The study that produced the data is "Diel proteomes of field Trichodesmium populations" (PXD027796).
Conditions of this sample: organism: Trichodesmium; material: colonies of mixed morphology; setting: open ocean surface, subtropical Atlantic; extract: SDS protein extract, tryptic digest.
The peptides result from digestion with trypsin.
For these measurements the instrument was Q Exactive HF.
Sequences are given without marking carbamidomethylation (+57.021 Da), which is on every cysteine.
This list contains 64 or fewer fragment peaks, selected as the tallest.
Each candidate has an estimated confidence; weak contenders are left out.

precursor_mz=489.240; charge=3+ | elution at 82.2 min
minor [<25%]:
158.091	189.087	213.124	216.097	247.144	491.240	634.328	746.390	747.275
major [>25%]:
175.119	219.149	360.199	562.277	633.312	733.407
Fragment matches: 175.119 y1, 360.199 y3, 491.240 y4, 562.277 y5, 633.312 y6, 746.390 y7, 189.087 b2, 158.091 y1-17, 216.097 int(SQ)
Best match: STTSQNTLAAMANR, probability 99%
PTMs: none
Molecular formula: C57H100N20O23S
Bonds covered: 7 of 13